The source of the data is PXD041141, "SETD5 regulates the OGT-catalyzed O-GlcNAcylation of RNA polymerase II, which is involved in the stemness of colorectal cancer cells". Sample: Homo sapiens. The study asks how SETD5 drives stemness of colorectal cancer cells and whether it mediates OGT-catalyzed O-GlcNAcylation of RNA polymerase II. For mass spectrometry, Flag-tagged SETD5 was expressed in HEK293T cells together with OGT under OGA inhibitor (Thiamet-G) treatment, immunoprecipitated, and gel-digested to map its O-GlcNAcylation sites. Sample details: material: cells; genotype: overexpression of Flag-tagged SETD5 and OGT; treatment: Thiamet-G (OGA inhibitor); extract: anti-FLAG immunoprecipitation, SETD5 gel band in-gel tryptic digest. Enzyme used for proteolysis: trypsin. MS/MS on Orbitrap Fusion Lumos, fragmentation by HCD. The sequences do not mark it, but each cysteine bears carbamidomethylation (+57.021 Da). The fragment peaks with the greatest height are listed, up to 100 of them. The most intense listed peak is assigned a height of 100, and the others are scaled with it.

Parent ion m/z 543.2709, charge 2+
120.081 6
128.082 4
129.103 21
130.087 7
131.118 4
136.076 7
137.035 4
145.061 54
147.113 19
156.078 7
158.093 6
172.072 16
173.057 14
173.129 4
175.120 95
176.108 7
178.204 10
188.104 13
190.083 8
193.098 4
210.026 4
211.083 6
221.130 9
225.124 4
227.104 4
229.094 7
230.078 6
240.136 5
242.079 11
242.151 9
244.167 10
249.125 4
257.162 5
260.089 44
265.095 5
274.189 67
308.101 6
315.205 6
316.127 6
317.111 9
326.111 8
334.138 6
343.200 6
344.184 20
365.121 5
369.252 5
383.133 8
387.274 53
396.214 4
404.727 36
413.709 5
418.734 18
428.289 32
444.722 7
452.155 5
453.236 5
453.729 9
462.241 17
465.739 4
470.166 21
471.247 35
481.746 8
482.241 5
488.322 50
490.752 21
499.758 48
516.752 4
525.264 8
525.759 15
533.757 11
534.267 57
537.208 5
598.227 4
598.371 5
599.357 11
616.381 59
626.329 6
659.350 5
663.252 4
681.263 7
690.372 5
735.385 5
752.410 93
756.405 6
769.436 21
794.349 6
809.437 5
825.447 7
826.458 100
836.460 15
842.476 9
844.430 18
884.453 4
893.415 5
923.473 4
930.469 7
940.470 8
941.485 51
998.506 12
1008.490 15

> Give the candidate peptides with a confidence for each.
SGDGH[Oxidation]QTLVR (high, 90%)

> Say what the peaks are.
175.120 [y(1)+] | 274.189 [y(2)+] | 387.274 [y(3)+] | 488.322 [y(4)+] | 616.381 [y(5)+] | 769.436 [y(6)+] | 826.458 [y(7)+] | 941.485 [y(8)+] | 471.247 [y(8)++] | 998.506 [y(9)+] | 499.758 [y(9)++] | 145.061 [b(2)+] | 260.089 [b(3)+] | 317.111 [b(4)+] | 470.166 [b(5)+] | 598.227 [b(6)+] | 158.093 [y(1)-NH3+] | 257.162 [y(2)-NH3+] | 598.371 [y(5)-H2O+] | 599.357 [y(5)-NH3+] | 752.410 [y(6)-NH3+] | 809.437 [y(7)-NH3+] | 404.727 [y(7)-H2O++] | 923.473 [y(8)-H2O+] | 462.241 [y(8)-H2O++] | 490.752 [y(9)-H2O++] | 242.079 [b(3)-H2O+] | 452.155 [b(5)-H2O+] | 681.263 [b(7)-H2O+] | 794.349 [b(8)-H2O+] | 893.415 [b(9)-H2O+] | 534.267 [prec-H2O++] | 173.057 [internal-GD] | 211.083 [internal-GH[Oxidation]] | 230.078 [internal-GDG] | 326.111 [internal-DGH[Oxidation]] | 343.200 [internal-QTL] | 383.133 [internal-GDGH[Oxidation]]

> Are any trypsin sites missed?
No missed cleavages.

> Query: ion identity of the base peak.
m/z 826.458 is due to y(7)+, that is, the last 7 residues (GHQTLVR), charge 1+.

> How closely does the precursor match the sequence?
The error is +1.0 ppm, given a calculated m/z of 543.2703.